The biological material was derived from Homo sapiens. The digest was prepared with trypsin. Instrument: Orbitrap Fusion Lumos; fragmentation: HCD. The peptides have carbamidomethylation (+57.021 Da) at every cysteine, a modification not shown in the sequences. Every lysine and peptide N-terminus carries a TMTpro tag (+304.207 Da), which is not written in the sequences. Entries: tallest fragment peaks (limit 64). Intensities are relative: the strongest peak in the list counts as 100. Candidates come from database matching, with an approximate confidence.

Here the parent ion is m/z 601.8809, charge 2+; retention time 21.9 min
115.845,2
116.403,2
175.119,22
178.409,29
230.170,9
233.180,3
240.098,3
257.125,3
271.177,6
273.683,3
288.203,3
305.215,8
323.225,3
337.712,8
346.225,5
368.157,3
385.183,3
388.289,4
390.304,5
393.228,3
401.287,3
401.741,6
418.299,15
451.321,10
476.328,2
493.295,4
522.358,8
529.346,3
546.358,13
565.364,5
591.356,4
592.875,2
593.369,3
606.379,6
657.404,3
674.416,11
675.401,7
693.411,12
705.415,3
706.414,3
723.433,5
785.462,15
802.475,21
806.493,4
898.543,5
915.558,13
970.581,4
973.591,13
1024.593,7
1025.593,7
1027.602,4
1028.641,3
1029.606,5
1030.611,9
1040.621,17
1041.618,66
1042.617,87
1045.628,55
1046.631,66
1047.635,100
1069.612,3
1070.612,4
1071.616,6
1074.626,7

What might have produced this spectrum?
IQQQIIR 0.95

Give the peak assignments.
{"y1": 175.12, "y2-NH3": 271.18, "y2": 288.20, "intact tag": 305.22, "a1": 390.30, "y3": 401.29, "b1": 418.30, "y4": 529.35, "b2": 546.36, "precursor-H2O²⁺": 592.88, "precursor-NH3²⁺": 593.37, "y5": 657.40, "b3": 674.42, "y6": 785.46, "b4": 802.48, "b5": 915.56, "b6": 1028.64}

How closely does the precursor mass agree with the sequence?
Expected m/z 601.8806; deviation +0.4 ppm.

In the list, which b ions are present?
b1, b2, b3, b4, b5 and b6.

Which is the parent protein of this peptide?
Microtubule-actin cross-linking factor 1, isoforms 6/7 (MACF1, O94854), residues 1616 to 1622 (not unique: other genes encoding it, 1).

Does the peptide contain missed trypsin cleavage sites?
No, none.